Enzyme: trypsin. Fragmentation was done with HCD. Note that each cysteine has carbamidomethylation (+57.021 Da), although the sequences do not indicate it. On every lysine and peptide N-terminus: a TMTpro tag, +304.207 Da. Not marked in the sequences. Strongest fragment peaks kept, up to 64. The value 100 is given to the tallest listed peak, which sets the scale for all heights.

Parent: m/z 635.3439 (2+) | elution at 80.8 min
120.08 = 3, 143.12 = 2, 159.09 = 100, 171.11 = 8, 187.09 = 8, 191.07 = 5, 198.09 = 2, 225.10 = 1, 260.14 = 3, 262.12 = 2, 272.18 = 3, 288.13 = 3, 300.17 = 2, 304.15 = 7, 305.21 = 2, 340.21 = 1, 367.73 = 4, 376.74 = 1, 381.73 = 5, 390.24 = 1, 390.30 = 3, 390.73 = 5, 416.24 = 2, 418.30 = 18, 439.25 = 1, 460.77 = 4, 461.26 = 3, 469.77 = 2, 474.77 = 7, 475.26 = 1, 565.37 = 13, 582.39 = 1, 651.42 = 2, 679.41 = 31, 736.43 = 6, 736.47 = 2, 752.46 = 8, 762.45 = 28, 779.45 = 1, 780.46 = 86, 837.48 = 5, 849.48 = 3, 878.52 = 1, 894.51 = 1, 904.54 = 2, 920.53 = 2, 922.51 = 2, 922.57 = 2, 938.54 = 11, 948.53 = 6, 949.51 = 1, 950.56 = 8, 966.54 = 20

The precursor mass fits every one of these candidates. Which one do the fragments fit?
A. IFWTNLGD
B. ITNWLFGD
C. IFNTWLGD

Option C: IFNTWLGD. Matching b and y ions: 5 for A, 2 for B and 7 for C.

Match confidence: secure
Marked peaks:
mz,ion
191.07,y2
304.15,y3
418.30,b1
565.37,b2
679.41,b3
780.46,b4
966.54,b5
762.45,b4-H2O
948.53,b5-H2O
949.51,b5-NH3
390.30,a1
651.42,a3
752.46,a4
938.54,a5
143.12,int LG-CO
171.11,int LG
260.14,int TW-CO
262.12,int FN
272.18,int WL-CO
288.13,int TW
300.17,int WL
120.08,immonium F
159.09,immonium W
305.21,intact tag